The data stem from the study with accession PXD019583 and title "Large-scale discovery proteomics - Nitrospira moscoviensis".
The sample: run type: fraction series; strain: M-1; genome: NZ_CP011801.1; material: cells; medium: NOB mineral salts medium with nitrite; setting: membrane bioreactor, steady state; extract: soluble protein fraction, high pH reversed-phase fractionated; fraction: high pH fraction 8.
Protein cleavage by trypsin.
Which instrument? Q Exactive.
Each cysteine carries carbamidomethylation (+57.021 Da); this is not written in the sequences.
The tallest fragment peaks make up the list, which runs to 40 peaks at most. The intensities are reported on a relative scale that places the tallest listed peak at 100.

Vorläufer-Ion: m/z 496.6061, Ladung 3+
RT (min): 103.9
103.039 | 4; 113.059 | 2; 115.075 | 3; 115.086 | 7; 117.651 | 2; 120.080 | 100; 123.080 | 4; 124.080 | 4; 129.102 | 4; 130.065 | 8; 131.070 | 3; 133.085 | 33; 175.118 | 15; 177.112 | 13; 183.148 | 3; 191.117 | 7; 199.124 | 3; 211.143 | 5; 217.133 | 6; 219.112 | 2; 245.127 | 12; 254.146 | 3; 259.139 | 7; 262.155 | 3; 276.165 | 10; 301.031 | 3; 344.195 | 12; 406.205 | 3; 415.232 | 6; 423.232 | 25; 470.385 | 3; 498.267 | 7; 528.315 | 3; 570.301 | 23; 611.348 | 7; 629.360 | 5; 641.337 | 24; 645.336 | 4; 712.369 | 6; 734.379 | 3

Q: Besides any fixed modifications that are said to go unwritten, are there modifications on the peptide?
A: Nope.

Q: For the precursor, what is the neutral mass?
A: It is 1486.796 Da, since (m/z − 1.00728) × 3 gives that value.

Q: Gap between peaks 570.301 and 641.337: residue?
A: The observed gap, 71.036, agrees with the residue mass of alanine (A), 71.037.

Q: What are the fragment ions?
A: 120.080: immonium F, 175.118: y1, 183.148: a2, 191.117: internal FA-CO, 211.143: b2, 217.133: internal PF-CO, 219.112: internal FA, 245.127: internal PF, 259.139: y2-NH3, 276.165: y2, 344.195: internal PFV, 406.205: y3-NH3, 415.232: internal PFVA, 423.232: y3, 528.315: b5, 570.301: y4, 611.348: b6-H2O, 629.360: b6, 641.337: y5, 712.369: y6

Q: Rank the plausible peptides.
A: IPFVATFAAFFTR
Chance of being right: 0.99

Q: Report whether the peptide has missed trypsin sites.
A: The peptide contains none.

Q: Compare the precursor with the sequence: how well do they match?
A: The error is -0.5 ppm, given a calculated m/z of 496.6064.